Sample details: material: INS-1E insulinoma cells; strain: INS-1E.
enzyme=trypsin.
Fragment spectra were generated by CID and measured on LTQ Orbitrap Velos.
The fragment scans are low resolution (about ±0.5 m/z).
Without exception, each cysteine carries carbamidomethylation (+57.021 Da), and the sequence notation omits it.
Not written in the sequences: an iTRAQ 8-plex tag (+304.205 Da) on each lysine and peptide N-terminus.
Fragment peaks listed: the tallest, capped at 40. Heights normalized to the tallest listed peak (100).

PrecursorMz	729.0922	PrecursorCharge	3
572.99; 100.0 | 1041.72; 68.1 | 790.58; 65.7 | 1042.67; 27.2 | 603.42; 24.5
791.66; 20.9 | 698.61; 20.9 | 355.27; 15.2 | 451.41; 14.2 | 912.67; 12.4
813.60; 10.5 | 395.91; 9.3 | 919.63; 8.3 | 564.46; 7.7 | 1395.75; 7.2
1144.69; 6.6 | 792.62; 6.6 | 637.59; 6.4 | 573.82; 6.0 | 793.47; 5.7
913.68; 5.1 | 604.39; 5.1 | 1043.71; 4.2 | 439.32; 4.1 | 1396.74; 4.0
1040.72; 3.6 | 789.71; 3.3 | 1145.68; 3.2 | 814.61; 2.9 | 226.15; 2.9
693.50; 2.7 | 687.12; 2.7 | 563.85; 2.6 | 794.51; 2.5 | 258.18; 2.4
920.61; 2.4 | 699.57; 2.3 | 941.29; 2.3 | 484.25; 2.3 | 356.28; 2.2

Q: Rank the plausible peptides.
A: {"QAVPIVEPQEPEIK": "confident, 99%"}

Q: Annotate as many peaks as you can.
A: y1^2 226.15; y4^2 395.91; y1 451.41; y2 564.46; y7^2 572.99; b3 603.42; b3 isotope 604.39; y8^2 637.59; y9^2 687.12; y3 693.50; b10^2 698.61; y4 790.58; y4 isotope 791.66; b5 813.60; b5 isotope 814.61; b6 912.67; b6 isotope 913.68; y5 919.63; y5 isotope 920.61; b7 1041.72; b7 isotope 1042.67; y7 1144.69; y7 isotope 1145.68; b10 1395.75; b10 isotope 1396.74

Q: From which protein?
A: Transcription factor 20 (Tcf20, A0A8I5YBI4, Rattus norvegicus), residues 1632 to 1645.

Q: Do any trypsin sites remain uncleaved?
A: Zero missed sites.